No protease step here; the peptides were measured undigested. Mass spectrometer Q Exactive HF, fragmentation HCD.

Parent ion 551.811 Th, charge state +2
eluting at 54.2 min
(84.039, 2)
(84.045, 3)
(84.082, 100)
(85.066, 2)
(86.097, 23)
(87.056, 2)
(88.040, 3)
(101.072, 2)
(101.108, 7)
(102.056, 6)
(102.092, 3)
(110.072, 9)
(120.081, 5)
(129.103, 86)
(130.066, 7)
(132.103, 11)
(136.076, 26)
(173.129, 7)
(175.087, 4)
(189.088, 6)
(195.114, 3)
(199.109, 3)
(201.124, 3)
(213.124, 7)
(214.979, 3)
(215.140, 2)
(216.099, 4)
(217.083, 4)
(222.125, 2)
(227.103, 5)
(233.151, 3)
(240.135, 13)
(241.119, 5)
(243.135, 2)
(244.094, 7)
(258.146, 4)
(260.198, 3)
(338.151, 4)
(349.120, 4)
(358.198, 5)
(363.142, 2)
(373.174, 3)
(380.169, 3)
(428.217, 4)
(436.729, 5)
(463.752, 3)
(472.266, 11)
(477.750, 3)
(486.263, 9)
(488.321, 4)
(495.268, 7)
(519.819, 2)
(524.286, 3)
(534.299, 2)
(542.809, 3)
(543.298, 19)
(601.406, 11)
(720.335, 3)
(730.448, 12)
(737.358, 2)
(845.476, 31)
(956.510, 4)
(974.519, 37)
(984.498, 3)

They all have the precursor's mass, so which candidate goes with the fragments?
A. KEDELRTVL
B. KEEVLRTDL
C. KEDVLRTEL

Chosen: A (KEDELRTVL).

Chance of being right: 99%
Peak labels: y1 +L at 132.103, y4 +RTV at 488.321, y5 +L at 601.406, y6 +E at 730.448, y7 +D at 845.476, y8 +E at 974.519, b2 +KE at 258.146, b3 +D at 373.174, b7++ at 436.729, b8++ +V at 486.263, y8-H2O at 956.510, b2-H2O at 240.135, b2-NH3 at 241.119, b7-NH3++ at 428.217, b8-NH3++ at 477.750, a1 at 101.108, precursor-H2O++ at 542.809, precursor-NH3++ at 543.298, imm. E-H2O at 84.045, imm. K-NH3 at 84.082, imm. L/I at 86.097, imm. D at 88.040, imm. E at 102.056